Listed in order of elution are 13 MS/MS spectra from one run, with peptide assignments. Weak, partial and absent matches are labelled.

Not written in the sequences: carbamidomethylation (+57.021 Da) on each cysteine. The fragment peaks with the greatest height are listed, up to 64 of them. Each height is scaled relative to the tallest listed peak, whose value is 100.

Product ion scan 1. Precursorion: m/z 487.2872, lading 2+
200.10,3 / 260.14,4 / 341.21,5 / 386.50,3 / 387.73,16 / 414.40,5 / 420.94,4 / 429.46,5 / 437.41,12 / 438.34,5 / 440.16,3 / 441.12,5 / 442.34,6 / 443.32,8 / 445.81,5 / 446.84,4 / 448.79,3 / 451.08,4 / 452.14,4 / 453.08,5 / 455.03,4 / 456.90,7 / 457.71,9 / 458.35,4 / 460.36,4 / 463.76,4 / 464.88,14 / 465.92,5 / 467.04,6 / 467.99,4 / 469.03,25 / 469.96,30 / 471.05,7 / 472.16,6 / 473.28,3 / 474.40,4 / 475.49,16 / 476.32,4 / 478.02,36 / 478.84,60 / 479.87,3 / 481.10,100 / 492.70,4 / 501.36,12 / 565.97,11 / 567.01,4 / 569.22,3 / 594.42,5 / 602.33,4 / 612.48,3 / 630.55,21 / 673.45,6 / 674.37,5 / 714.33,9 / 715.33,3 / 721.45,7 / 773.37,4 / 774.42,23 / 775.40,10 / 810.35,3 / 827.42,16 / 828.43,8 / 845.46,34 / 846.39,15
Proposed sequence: KATADNLIK
Confidence in the match: likely, 80%
Next best: something unlisted - unlikely, 20%
Peak assignments:
m/z 200.10: b2
m/z 260.14: y2
m/z 387.73: y7^2
m/z 478.02: precursor-18^2
m/z 602.33: y5
m/z 673.45: y6
m/z 714.33: b7
m/z 715.33: b7 iso1
m/z 774.42: y7
m/z 775.40: y7 iso1
m/z 810.35: b8-17
m/z 827.42: b8
m/z 845.46: y8
m/z 846.39: y8 iso1

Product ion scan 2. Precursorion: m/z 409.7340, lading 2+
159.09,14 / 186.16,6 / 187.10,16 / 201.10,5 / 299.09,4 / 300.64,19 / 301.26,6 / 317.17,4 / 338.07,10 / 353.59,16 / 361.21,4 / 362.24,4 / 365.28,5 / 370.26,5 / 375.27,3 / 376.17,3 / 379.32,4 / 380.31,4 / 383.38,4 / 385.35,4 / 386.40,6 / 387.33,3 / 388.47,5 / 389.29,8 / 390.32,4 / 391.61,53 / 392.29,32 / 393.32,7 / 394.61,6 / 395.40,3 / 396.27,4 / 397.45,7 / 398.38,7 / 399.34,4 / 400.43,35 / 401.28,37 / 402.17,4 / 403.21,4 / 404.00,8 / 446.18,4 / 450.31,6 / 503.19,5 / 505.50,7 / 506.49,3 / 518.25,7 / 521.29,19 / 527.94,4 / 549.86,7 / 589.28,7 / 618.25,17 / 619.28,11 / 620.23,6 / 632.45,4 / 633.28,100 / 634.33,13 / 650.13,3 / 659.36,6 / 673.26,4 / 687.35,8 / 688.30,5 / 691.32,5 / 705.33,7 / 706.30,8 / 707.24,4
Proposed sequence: unassigned

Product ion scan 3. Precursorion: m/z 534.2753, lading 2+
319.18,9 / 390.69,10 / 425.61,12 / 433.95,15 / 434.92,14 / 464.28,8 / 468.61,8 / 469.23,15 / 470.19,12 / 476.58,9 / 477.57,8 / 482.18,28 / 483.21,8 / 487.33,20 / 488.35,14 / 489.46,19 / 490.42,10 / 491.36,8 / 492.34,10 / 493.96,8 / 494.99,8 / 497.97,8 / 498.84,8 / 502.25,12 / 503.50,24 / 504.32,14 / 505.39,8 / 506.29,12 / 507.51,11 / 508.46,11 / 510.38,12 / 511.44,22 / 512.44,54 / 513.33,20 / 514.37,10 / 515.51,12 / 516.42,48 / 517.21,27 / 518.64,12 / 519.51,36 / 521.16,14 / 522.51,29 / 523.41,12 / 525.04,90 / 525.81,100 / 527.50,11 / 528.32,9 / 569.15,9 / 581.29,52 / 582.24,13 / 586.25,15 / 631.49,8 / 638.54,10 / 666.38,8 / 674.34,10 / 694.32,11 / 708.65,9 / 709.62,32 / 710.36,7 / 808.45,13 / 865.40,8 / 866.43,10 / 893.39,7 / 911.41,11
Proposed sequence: DGSNIVYTAK
Confidence in the match: likely, 75%
Next best: something unlisted - unlikely, 25%
Peak assignments:
m/z 319.18: y3
m/z 469.23: b5-18
m/z 482.18: y4
m/z 483.21: y4 iso1
m/z 525.04: precursor-18^2
m/z 581.29: y5
m/z 582.24: y5 iso1
m/z 586.25: b6
m/z 694.32: y6
m/z 808.45: y7
m/z 893.39: a9

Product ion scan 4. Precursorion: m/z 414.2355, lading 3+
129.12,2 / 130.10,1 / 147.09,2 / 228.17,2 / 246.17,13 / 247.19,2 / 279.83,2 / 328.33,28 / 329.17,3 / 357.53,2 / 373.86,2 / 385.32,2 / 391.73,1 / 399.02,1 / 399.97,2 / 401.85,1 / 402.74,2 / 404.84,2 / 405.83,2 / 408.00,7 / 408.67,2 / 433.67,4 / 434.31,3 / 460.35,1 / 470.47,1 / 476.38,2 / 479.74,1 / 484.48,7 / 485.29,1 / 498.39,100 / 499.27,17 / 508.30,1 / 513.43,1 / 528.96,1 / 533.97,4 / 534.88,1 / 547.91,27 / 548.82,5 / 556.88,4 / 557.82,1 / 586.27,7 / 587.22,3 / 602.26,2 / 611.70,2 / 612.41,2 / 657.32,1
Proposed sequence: no reliable match

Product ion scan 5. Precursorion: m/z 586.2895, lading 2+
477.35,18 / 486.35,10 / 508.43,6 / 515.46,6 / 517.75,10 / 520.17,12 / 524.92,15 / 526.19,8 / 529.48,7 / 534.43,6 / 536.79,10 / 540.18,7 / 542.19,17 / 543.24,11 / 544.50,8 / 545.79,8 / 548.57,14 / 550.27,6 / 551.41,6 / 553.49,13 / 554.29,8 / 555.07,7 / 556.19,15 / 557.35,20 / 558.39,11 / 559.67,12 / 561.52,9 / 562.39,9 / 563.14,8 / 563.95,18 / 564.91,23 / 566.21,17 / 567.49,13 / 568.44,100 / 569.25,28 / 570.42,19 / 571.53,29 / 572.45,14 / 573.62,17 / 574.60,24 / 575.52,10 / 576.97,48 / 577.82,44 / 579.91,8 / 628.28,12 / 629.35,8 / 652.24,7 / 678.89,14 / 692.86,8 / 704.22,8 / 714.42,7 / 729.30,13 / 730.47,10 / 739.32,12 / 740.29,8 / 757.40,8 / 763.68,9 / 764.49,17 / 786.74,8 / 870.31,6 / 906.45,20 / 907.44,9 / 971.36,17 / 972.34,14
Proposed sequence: none found

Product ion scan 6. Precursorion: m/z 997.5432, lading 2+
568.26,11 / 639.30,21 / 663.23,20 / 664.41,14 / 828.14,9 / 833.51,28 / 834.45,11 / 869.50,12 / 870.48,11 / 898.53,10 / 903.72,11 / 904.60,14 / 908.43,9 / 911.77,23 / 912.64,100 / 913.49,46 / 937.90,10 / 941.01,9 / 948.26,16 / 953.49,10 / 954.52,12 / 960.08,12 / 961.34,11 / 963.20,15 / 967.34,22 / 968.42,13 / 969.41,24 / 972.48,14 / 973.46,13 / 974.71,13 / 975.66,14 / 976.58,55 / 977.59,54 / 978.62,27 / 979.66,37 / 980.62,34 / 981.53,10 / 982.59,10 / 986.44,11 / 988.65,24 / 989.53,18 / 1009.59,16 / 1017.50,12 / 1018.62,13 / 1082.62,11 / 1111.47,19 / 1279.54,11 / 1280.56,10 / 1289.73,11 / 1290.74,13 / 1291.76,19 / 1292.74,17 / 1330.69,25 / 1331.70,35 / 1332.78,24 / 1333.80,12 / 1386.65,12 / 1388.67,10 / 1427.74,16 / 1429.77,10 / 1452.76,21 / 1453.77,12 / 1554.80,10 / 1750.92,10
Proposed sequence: no confident match

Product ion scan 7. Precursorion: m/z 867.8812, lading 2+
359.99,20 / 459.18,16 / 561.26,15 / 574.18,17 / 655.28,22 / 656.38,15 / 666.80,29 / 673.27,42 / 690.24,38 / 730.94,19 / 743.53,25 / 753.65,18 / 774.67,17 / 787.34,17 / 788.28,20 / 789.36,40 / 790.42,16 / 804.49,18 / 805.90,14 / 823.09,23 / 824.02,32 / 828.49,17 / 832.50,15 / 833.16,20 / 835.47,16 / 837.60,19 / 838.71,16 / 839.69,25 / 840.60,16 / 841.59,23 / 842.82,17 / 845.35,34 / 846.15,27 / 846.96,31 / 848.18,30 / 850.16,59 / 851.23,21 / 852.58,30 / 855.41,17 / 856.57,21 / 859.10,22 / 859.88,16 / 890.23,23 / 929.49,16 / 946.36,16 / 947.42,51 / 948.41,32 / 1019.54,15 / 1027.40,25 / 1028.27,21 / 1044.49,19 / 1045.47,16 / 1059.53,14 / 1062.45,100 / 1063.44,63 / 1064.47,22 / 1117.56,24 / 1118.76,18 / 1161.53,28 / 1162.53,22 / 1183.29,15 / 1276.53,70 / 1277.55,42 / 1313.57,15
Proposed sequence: unknown

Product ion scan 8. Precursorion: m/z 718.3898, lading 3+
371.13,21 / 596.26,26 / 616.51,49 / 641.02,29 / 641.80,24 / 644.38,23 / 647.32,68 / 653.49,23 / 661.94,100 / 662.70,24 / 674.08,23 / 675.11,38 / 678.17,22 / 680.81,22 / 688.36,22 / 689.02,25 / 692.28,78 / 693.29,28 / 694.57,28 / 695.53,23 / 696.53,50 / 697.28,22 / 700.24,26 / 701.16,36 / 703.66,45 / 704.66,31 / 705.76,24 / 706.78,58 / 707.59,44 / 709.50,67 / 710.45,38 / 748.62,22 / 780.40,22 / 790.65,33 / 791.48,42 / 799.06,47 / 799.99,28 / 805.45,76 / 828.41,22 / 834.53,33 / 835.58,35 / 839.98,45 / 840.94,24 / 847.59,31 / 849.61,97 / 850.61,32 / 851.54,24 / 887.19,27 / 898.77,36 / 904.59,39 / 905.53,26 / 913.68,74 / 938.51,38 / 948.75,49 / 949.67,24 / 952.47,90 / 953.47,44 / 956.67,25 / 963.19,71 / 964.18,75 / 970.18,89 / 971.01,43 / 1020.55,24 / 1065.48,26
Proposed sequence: unassigned

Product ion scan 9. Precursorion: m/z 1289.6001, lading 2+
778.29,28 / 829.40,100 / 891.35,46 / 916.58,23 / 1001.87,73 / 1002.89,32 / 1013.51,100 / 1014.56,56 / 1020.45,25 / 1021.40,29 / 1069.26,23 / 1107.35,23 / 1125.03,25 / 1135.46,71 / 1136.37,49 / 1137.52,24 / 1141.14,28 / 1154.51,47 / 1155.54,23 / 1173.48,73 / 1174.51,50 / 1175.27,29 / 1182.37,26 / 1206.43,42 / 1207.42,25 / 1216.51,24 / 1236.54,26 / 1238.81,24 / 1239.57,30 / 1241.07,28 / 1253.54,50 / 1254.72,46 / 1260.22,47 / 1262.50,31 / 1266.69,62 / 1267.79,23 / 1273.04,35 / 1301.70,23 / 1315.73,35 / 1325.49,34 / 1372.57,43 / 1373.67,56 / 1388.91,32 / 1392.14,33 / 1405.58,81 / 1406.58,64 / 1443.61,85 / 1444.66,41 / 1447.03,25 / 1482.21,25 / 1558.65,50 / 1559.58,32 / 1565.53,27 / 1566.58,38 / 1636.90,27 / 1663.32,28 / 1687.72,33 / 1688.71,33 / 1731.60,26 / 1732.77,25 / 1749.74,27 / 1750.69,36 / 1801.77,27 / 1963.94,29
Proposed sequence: GIFCHYLEDAAQCPSPPSYIPR
Confidence in the match: confident, 99%
Elemental formula: C115H168N30O34S2
Precursor error: +2.9 ppm
Backbone bonds with an ion: 11 of 21
Organism: Mus musculus
Peak assignments:
m/z 778.29: b6
m/z 829.40: y7
m/z 891.35: b7
m/z 916.58: y8
m/z 1013.51: y9
m/z 1014.56: y9 iso1
m/z 1020.45: b8
m/z 1107.35: a9
m/z 1135.46: b9
m/z 1136.37: b9 iso1
m/z 1173.48: y10
m/z 1174.51: y10 iso1
m/z 1206.43: b10
m/z 1207.42: b10 iso1
m/z 1301.70: y11
m/z 1372.57: y12
m/z 1405.58: b12
m/z 1406.58: b12 iso1
m/z 1443.61: y13
m/z 1444.66: y13 iso1
m/z 1558.65: y14
m/z 1559.58: y14 iso1
m/z 1565.53: b13
m/z 1687.72: y15
m/z 1688.71: y15 iso1
m/z 1731.60: b15-18
m/z 1732.77: b15-18 iso1
m/z 1749.74: b15
m/z 1750.69: b15 iso1
m/z 1963.94: y17

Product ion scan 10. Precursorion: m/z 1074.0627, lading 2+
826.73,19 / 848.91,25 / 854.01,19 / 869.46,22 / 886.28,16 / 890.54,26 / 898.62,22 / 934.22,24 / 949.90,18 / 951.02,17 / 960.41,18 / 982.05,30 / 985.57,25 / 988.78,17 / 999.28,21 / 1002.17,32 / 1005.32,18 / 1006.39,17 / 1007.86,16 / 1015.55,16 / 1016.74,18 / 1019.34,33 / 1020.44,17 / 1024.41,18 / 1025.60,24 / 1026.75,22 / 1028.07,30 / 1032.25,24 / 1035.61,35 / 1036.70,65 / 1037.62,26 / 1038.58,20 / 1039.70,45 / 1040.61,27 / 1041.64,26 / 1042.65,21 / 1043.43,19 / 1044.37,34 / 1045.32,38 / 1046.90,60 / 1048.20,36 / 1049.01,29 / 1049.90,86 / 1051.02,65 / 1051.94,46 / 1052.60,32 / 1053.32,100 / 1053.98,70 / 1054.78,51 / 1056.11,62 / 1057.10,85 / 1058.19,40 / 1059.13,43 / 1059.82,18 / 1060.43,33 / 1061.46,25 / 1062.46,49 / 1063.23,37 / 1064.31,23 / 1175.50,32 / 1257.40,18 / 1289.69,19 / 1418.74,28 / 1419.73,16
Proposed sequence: KVETATVENIGDLLSSSIDR
Confidence in the match: probable, 90%
Elemental formula: C90H155N25O35
Precursor error: -0.4 ppm
Backbone bonds with an ion: 5 of 19
Organism: Mus musculus
Peak assignments:
m/z 890.54: y8
m/z 1062.46: y10
m/z 1175.50: y11
m/z 1289.69: y12
m/z 1418.74: y13
m/z 1419.73: y13 iso1

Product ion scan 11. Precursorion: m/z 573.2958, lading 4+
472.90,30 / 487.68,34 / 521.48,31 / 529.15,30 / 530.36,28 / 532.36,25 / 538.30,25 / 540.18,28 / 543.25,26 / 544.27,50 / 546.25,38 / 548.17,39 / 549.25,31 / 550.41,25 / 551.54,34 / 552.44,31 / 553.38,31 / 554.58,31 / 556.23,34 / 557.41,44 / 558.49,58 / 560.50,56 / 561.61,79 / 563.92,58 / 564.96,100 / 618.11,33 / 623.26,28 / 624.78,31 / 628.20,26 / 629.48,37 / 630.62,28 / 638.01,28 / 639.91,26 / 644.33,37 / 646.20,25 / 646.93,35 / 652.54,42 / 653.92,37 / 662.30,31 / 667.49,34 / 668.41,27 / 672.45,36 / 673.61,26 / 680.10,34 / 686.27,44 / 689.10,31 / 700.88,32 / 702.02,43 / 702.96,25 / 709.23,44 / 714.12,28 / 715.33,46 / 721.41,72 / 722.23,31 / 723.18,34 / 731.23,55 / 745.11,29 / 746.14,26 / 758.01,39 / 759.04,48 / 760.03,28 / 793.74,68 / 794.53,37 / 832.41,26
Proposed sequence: unassigned

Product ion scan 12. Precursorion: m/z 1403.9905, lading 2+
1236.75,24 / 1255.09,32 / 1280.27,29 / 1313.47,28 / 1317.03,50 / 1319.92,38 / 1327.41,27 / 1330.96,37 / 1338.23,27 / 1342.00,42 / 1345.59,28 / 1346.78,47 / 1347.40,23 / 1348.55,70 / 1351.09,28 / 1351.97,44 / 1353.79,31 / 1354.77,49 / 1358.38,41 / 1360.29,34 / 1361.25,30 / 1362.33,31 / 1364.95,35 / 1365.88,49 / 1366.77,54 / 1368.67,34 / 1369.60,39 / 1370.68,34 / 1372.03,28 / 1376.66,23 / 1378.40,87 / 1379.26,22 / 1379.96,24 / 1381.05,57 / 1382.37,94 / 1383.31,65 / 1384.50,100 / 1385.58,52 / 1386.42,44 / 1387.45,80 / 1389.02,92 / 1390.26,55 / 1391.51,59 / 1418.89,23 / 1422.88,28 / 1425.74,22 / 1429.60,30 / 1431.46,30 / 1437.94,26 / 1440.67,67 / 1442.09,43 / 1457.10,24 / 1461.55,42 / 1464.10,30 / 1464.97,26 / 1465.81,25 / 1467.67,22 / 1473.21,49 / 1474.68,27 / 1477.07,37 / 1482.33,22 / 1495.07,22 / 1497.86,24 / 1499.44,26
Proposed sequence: no confident match

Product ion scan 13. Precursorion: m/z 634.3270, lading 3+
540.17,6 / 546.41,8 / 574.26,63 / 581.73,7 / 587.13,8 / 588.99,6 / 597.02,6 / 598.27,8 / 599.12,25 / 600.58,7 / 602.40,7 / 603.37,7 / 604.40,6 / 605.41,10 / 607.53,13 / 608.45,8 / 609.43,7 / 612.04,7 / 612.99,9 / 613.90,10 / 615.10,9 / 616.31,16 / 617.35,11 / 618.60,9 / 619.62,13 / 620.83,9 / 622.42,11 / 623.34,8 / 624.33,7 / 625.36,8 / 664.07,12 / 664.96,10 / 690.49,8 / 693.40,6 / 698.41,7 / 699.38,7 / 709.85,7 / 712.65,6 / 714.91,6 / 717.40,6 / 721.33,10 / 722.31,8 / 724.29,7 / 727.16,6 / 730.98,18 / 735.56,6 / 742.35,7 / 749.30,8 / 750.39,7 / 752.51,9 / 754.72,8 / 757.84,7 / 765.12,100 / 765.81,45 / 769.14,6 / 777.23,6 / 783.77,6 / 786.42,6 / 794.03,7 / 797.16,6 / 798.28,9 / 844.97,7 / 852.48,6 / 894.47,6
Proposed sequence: not identified

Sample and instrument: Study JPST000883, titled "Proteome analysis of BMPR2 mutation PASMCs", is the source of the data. Sample origin: Mus musculus. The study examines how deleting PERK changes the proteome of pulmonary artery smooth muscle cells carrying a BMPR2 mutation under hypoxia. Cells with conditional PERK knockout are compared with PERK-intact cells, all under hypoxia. Experimental condition: material: pulmonary artery smooth muscle cells; treatment: hypoxia. enzyme=trypsin. Measured on Orbitrap Fusion ETD. The fragment scans are low resolution (about ±0.5 m/z).